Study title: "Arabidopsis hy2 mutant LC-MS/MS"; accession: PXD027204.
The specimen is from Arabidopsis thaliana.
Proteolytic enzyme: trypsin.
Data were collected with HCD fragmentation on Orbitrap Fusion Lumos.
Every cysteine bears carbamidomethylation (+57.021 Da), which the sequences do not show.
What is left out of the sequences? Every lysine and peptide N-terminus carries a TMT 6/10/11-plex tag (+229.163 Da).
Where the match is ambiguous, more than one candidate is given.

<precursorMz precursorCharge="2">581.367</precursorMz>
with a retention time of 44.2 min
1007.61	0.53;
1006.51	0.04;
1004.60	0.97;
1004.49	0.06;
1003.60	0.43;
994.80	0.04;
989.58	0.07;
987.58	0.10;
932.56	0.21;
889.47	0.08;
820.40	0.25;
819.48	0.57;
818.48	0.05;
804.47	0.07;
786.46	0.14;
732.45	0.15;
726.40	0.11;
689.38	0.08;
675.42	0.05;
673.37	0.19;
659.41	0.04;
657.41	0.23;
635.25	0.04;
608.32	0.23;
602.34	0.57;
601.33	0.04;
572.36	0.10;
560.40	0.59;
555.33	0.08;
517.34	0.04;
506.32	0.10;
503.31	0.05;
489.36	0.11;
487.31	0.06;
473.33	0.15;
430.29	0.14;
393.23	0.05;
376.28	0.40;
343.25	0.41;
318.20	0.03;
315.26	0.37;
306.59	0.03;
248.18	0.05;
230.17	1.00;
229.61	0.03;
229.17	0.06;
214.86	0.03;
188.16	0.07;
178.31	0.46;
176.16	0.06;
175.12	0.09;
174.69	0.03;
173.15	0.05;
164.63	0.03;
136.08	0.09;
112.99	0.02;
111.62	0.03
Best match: ISGDALK, 99%
Modifications: only the fixed ones
Molecular formula: C46[13C]8H94N10[15N]2O15
Explained intensity: 50%
Cleavages seen: 6 of 6
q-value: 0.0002
Measured neutral mass: 1160.719 Da
Residues whose order the peaks leave open: none
Fragment matches: [(230.17, "intact tag"), (315.26, "a1"), (343.25, "b1"), (376.28, "y1"), (430.29, "b2"), (487.31, "b3"), (489.36, "y2"), (560.40, "y3"), (572.36, "precursor-H2O++"), (602.34, "b4"), (657.41, "y4-H2O"), (673.37, "b5"), (675.42, "y4"), (732.45, "y5"), (786.46, "b6"), (819.48, "y6")]